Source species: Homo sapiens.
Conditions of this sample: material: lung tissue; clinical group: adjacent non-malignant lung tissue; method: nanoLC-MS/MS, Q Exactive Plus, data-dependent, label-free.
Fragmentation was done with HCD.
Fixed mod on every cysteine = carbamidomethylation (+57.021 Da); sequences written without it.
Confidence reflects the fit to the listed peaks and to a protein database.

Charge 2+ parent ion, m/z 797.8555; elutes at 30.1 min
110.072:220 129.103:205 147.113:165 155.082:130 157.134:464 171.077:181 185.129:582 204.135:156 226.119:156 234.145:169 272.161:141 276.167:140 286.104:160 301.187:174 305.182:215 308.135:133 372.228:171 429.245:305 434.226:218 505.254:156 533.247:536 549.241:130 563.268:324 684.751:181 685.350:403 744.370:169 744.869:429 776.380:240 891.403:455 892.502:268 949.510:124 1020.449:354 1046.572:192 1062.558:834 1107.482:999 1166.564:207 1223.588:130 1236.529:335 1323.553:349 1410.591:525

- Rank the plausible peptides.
  LASSESEDNVEEASK
Estimated confidence: 0.99
Also possible: nothing close

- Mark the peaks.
  y1 +K 147.113; y2 +S 234.145; y3 +A 305.182; y4 +E 434.226; y5 +E 563.268; y7 +NV 776.380; y8 +D 891.403; y9 +E 1020.449; y10 +S 1107.482; y11 +E 1236.529; y12 +S 1323.553; y13 +S 1410.591; b2 +LA 185.129; b3 +S 272.161; y1-H2O 129.103; a2 157.134

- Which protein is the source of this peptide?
  Collagen alpha-6(VI) chain (COL6A6, A6NMZ7), residues 138 to 152.

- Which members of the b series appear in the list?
  b2 and b3.

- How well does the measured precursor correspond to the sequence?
  Since the calculated m/z is 797.8576, the error works out to -2.6 ppm.